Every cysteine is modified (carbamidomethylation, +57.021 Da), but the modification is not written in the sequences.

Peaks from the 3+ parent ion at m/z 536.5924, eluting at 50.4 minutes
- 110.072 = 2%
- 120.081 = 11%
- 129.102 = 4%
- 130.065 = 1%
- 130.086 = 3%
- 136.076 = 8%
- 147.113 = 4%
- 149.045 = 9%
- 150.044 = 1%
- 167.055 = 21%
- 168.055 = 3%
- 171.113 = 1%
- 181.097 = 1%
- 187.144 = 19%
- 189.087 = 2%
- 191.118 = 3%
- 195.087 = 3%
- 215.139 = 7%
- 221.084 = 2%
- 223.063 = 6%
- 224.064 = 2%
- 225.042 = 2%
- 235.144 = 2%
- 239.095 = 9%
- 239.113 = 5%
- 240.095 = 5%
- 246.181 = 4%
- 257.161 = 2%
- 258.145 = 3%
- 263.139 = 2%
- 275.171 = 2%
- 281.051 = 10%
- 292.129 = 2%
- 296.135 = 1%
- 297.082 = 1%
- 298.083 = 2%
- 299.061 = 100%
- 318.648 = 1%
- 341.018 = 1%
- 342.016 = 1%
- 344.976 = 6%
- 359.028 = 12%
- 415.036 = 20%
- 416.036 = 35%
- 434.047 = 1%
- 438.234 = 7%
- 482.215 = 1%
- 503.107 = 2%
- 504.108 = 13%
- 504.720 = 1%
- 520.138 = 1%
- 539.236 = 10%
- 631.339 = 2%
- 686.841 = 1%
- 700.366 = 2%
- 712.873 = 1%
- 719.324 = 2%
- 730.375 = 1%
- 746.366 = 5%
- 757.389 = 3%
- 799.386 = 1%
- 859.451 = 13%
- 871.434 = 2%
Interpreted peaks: imm(H) = 110.072 | y1-18 = 129.102 | y1-17 = 130.086 | imm(Y) = 136.076 | y1 = 147.113 | b2 = 239.113 | y2-18 = 257.161 | y2-17 = 258.145 | y2 = 275.171 | b3 = 296.135 | b6^2 = 318.648 | y3 = 438.234 | b4 = 482.215 | b5 = 539.236 | y5 = 700.366 | b7-18 = 719.324 | y6 = 757.389 | y7 = 871.434
Proposed peptide: THGWGPTNGYVYQK (confidence 0.90)
Modified residues: none; Formula: C74H102N20O21; Precursor error: +1.6 ppm; Bonds covered: 11 of 13; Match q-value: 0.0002; From protein: Methylenetetrahydrofolate reductase (A0A0F7SQL2); Location: 448-461

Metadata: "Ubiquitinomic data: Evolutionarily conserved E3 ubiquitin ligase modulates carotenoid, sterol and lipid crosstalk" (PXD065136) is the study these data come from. The sample was obtained from Phaffia rhodozyma. Sample conditions: strain: CBS 6938; genotype: wild type; material: cells; time: 12 h culture; extract: K-ε-GG ubiquitin remnant peptide enrichment. The proteins were cleaved with trypsin. Instrument and fragmentation method: Q Exactive HF-X, HCD.